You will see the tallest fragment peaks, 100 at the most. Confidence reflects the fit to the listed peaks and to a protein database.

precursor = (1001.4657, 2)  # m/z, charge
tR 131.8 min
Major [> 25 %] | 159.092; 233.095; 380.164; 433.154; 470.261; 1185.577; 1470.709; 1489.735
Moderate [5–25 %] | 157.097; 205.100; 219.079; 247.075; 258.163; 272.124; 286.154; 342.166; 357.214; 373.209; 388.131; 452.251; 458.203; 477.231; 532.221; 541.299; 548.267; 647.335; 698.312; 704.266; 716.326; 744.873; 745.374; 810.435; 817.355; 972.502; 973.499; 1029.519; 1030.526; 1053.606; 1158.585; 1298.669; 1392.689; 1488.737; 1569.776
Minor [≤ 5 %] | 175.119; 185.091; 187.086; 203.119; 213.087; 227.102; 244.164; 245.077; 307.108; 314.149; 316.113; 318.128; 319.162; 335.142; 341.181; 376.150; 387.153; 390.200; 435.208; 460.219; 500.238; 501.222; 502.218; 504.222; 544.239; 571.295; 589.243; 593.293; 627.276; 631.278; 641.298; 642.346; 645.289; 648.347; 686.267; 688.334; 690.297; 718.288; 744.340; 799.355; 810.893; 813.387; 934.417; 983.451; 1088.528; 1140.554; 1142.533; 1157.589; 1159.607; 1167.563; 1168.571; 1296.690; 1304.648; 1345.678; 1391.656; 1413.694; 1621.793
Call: DMWVGDIPDYPATAPPEK - 99%
Modifications: none | Calculated mass: 2000.9190 Da | Precursor mass error: -1.1 ppm | Share of listed intensity explained: 61% | Bond coverage: 13 of 17 | Source protein: Formate dehydrogenase alpha subunit (fdoG, O67146) | Protein's organism: Aquifex aeolicus
Fragment ions: 373.21 [y3 +PEK], 470.26 [y4 +P], 541.30 [y5 +A], 642.35 [y6 +T], 810.44 [y8 +PA], 973.50 [y9 +Y], 1088.53 [y10 +D], 1185.58 [y11 +P], 593.29 [y11 2+], 1298.67 [y12 +I], 1413.69 [y13 +D], 1470.71 [y14 +G], 1569.78 [y15 +V], 247.08 [b2 +DM], 433.15 [b3 +W], 532.22 [b4 +V], 589.24 [b5 +G], 704.27 [b6 +D], 817.36 [b7 +I], 452.25 [y4-H2O], 1167.56 [y11-H2O], 686.27 [b6-H2O], 219.08 [a2], 157.10 [internal VG], 185.09 [internal PD-CO], 213.09 [internal PD], 227.10 [internal PE], 272.12 [internal VGD], 286.15 [internal WV], 318.13 [internal MW], 341.18 [internal PATA], 376.15 [internal PDY], 458.20 [internal WVGD], 544.24 [internal PDYPA], 645.29 [internal PDYPAT], 159.09 [imm. W]

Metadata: Origin (species): Aquifex aeolicus. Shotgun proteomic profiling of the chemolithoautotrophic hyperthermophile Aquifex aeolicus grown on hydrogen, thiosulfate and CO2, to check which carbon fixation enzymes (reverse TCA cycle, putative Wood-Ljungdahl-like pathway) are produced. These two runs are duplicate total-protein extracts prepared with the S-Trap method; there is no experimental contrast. Sample conditions: strain: VF5; material: cells; medium: SME mineral medium with thiosulfate under H2/CO2; time: late exponential phase; extract: total protein extract (5% SDS), S-Trap digestion. Proteins were subjected to digestion with trypsin. Acquisition details: instrument Q Exactive, fragmentation HCD.